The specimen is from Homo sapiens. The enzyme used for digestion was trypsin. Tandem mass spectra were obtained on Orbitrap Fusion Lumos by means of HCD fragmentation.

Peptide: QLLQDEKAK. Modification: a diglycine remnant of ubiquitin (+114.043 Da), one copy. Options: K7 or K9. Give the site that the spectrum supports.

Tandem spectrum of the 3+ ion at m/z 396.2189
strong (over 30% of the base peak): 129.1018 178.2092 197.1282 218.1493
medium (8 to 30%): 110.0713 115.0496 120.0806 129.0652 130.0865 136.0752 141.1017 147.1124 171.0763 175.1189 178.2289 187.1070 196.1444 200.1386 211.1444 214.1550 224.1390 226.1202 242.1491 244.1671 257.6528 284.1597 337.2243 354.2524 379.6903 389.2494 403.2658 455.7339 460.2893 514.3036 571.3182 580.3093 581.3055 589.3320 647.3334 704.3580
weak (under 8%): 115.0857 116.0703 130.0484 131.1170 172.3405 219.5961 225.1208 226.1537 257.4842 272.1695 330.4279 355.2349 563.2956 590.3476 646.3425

Ion(s) y1 at 147.1124 and y2 at 218.1493: match for K7, no match for K9. It sits on K7: QLLQDEK(+114.04)AK.

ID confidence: 99%
Interpreted peaks:
  129.1018 y1-H2O
  130.0865 y1-NH3
  147.1124 y1
  200.1386 y2-H2O
  214.1550 a2
  218.1493 y2
  224.1390 b2-H2O
  225.1208 b2-NH3
  242.1491 b2
  337.2243 b3-H2O
  355.2349 b3
  460.2893 y3
  571.3182 y4-H2O
  580.3093 b5-H2O
  589.3320 y4
  704.3580 y5